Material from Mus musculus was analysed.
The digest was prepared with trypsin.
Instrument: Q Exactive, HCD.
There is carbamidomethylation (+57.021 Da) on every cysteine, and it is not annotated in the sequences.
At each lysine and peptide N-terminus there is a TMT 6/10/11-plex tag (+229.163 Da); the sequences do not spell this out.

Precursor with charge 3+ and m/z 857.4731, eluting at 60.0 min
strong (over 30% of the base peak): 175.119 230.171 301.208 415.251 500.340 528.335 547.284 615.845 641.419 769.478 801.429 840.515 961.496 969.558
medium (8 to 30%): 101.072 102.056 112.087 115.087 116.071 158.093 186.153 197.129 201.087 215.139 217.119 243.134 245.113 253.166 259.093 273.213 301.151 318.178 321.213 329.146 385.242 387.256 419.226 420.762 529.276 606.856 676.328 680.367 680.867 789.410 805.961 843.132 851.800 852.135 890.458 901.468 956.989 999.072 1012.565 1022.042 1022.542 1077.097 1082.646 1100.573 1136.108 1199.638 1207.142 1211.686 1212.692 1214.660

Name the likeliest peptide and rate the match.
ANLLQAEIEELRATLEQTE(+14.02)R (strong, 90%)

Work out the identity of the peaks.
{"b3": 528.335, "intact tag": 230.171, "b4": 641.419, "b2": 415.251, "y1": 175.119, "y10^2": 615.845, "b7": 969.558, "b5": 769.478, "y4": 547.284, "b1": 301.208, "y8": 961.496, "a3": 500.340, "b6": 840.515, "y13^2": 801.429, "a1": 273.213, "y7": 890.458, "y1-17": 158.093, "y11^2+i": 680.867, "y11^2": 680.367, "precursor-17^3+i": 852.135, "internal-AE": 201.087, "b16^2": 1012.565, "y17^2+i": 1022.542, "immonium R-17": 112.087, "y5": 676.328, "a2": 387.256, "y6": 789.410, "internal-EI": 243.134, "y3": 419.226, "y9-17": 1100.573, "y2-17": 301.151, "y2": 318.178, "immonium Q": 101.072, "internal-TL": 215.139, "internal-TE(+14.02)-28": 217.119, "internal-QAE": 329.146, "internal-TL-18": 197.129, "y15^2": 901.468, "precursor-17^3": 851.800, "b8": 1082.646, "immonium E": 102.056, "internal-EE": 259.093, "y4-18": 529.276, "b9+i": 1212.692, "b9": 1211.686, "internal-TE(+14.02)": 245.113, "y17^2": 1022.042, "y16-17^2": 956.989}